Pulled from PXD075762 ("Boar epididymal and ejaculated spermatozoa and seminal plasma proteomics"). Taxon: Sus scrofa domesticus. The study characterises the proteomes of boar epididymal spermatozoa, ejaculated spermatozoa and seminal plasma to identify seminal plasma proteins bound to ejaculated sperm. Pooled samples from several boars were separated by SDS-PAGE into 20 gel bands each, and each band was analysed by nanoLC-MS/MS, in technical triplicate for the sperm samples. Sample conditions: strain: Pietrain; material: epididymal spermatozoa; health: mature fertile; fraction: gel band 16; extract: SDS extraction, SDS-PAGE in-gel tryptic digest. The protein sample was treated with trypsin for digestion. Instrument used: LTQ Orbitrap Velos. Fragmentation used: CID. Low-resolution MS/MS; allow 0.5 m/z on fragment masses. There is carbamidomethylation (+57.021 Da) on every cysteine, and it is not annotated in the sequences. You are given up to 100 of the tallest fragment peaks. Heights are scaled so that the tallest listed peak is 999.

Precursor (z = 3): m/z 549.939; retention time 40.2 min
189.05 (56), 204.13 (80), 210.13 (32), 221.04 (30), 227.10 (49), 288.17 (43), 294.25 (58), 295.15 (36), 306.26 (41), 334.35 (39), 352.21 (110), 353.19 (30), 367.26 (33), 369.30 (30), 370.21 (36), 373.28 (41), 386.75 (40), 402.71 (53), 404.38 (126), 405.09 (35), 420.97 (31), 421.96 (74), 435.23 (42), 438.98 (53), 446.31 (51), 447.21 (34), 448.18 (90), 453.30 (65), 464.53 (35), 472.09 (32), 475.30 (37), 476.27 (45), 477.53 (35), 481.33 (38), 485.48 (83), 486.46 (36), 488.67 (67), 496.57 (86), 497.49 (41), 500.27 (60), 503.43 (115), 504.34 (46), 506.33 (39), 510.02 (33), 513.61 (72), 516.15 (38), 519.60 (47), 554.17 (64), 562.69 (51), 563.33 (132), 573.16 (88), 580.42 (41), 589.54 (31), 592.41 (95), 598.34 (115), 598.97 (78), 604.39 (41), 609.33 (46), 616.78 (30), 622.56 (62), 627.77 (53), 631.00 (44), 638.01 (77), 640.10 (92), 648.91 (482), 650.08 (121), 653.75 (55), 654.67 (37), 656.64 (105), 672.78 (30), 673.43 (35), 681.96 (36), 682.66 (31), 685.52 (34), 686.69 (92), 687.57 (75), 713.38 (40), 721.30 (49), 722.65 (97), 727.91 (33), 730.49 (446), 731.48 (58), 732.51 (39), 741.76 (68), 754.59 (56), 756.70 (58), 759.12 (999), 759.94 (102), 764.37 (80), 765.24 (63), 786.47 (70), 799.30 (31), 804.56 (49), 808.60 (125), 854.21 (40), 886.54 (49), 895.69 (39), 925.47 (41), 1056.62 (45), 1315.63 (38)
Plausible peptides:
1) MGYTAAGTSTN(deam)GIKFK | 95%
Modifications: deamidation on N11
Elemental formula: C72H114N18O24S
Measured neutral mass: 1646.795 Da
Stretches of unproven order: A5-T8, T10-N11, G12-K14, F15-K16
Ion assignments: {"189.05": "b2", "294.25": "y2", "352.21": "b3", "353.19": "b3 isotope", "404.38": "y3-H2O", "435.23": "b4-H2O", "448.18": "y8++", "453.30": "b4", "592.41": "y5", "598.34": "y12++", "640.10": "y13-H2O++", "648.91": "y13++", "730.49": "y14++", "759.12": "y15++", "808.60": "y7", "895.69": "y8", "1056.62": "b11"}